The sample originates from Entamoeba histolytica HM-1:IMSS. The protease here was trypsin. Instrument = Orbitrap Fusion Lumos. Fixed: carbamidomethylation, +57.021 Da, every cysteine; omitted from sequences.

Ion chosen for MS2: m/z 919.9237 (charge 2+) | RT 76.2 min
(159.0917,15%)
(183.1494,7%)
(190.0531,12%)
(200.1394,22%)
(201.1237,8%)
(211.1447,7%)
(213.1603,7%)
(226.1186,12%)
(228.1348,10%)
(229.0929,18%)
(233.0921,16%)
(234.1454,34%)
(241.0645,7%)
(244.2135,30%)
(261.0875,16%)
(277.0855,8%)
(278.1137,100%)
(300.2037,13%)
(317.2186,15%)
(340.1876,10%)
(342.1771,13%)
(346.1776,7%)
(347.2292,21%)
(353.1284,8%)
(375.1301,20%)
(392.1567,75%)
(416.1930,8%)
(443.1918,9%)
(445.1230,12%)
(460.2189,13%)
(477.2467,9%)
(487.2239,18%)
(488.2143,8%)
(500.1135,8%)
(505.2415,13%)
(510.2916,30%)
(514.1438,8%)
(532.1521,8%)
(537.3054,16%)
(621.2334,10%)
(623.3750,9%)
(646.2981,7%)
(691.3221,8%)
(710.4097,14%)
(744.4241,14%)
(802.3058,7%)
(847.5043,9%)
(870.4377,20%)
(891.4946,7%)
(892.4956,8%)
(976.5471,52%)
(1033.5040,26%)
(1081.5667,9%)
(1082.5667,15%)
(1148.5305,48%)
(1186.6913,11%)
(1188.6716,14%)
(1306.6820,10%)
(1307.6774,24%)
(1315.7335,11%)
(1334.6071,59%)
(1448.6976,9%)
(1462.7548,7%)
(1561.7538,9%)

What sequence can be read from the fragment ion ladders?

In neutral form, the 2+ precursor at m/z 919.9237 has a mass of 1837.833 Da.

y series, C-terminal end first, starting from the mass of water plus a proton (19.018):
y2 234.1454: +215.1276 = tentatively K + S, order unknown
y3 347.2292: +113.0838 = L/I
y4 510.2916: +163.0624 = Y
y5 623.3750: +113.0834 = L/I
y6 710.4097: +87.0347 = S
y7 870.4377: +160.0280 = C(+57.02)
y8 1033.5040: +163.0663 = Y
y9 1148.5305: +115.0265 = D
y10 1334.6071: +186.0766 = W
Subtract the last y ion from the whole peptide (MH+): 504.23 = an unread stretch

b ladder as read from the N-terminus, with a proton (1.007) as the base:
b2 278.1137: +277.1064 = tentatively N + Y, order unknown
b3 392.1567: +114.0430 = N
b4 505.2415: +113.0848 = L/I
b5 691.3221: +186.0806 = W

These steps get as far as [gap 277.1064]NLWDYCSLYL[gap 215.1276], leaving the gaps open. Any L could be I.

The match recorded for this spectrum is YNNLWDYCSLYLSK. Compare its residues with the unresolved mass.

277.1064 Da is YN, whose residues add up to 277.106.
215.1276 Da is SK, whose residues add up to 215.127.
Its calculated mass is 1837.835 Da, and the precursor gives 1837.833.

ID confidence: 99%
Assignments: b2 278.1137, b3 392.1567, y10 1334.6071, y9 1148.5305, y2 234.1454, y4 510.2916, y8 1033.5040, int NL-CO 200.1394, y3 347.2292, b3-NH3 375.1301, y7 870.4377, int NN 229.0929, b2-NH3 261.0875, immonium W 159.0917, y6 710.4097, int NNL 342.1771, b4 505.2415, int NL 228.1348, a4 477.2467, y5 623.3750, b5 691.3221, int SL 201.1237, b4-NH3 488.2143